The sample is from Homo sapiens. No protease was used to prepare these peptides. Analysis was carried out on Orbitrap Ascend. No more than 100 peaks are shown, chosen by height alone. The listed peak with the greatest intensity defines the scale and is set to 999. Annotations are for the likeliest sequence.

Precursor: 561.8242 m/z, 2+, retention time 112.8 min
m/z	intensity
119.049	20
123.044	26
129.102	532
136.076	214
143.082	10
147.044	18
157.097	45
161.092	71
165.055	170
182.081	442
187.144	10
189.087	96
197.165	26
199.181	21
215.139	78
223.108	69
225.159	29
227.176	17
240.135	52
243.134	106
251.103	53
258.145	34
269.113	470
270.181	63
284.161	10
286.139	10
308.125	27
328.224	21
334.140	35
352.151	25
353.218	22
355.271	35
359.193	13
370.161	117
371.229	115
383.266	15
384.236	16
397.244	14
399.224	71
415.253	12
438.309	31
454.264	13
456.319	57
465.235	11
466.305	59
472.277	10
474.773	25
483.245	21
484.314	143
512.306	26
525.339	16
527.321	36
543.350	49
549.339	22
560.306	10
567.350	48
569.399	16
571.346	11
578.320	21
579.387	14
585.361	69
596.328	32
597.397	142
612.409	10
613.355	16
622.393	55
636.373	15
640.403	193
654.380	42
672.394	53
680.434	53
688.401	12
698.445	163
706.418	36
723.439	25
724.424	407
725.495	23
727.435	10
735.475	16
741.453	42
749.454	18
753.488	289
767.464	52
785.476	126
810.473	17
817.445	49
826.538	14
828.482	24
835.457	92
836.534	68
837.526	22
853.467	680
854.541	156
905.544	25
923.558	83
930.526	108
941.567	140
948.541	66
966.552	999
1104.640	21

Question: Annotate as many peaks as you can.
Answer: y1 +Y at 182.081, y2 +S at 269.113, y3 +T at 370.161, y4 +L at 483.245, y5 +L at 596.328, y6 +K at 724.424, y7 +E at 853.467, y8 +I at 966.552, b2 +GV at 157.097, b3 +I at 270.181, b4 +E at 399.224, b5 +K at 527.321, b6 +L at 640.403, b7 +L at 753.488, b8 +T at 854.541, b9 +S at 941.567, y2-H2O at 251.103, y3-H2O at 352.151, y4-H2O at 465.235, y5-H2O at 578.320, y6-H2O at 706.418, y7-H2O at 835.457, y8-H2O at 948.541, y8-H2O²⁺ at 474.773, b6-H2O at 622.393, b7-H2O at 735.475, b9-H2O at 923.558, a2 at 129.102, a4 at 371.229, a6 at 612.409, a7 at 725.495, a8 at 826.538, internal TS-CO at 161.092, internal LT-CO at 187.144, internal TS at 189.087, internal LL-CO at 199.181, internal LT at 215.139, internal LL at 227.176, internal EK-H2O at 240.135, internal IE at 243.134, internal EK at 258.145, internal LLT at 328.224, internal KLL at 355.271, internal LLTS at 415.253, internal KLLT at 456.319, internal IEKL at 484.314, imm. Y at 136.076

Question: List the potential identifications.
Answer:
1) GVIEKLLTSY [99%]

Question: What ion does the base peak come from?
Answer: That's y8 at m/z 966.552, in other words the last 8 residues (IEKLLTSY), charge 1+.

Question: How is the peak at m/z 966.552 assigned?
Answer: At m/z 966.552: y8, corresponding to the last 8 residues (IEKLLTSY), charge 1+.

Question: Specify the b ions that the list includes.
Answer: b2, b3, b4, b5, b6, b7, b8 and b9.

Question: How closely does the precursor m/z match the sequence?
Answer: From the calculated m/z, 561.8239, an error of +0.6 ppm follows.